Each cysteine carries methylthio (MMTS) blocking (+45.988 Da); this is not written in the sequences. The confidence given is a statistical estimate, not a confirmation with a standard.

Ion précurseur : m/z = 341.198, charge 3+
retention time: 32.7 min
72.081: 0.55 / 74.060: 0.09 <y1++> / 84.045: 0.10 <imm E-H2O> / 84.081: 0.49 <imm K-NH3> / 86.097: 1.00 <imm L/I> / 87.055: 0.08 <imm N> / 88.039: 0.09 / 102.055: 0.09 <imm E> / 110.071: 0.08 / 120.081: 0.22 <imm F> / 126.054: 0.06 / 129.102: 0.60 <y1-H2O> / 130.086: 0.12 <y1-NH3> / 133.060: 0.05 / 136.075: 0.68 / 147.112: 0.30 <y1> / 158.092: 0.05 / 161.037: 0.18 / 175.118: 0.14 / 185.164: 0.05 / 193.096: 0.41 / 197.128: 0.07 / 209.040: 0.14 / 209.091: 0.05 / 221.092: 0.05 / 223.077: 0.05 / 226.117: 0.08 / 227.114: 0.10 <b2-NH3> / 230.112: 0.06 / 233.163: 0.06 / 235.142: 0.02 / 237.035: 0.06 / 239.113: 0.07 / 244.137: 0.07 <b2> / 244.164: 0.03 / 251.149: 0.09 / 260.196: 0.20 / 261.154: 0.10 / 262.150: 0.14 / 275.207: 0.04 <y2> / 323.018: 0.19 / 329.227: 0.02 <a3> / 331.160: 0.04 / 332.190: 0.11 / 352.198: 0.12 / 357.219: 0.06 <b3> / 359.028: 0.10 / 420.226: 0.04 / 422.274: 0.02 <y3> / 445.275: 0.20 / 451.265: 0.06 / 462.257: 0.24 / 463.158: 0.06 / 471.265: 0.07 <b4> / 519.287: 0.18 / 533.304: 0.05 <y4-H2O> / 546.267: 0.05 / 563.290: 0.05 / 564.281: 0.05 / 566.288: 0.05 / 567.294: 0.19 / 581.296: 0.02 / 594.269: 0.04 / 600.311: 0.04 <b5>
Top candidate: SRLNEFKK
Confidence: 0.99
PTMs: none
Formula: C45H76N14O13
Calculated monoisotopic mass: 1020.5716 Da
Intensity explained: 40%
Bonds covered: 6 of 7
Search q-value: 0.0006
Species: Saccharomyces cerevisiae
Precursor neutral mass: 1020.572 Da
Order not fixed by the main ion series: S1-R2

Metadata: The sample derives from Saccharomyces cerevisiae. Sample details: material: whole cell lysate, affinity pulldown eluate; medium: YPD; time: mid-exponential phase. Proteolytic enzyme: trypsin. The data come from Q Exactive.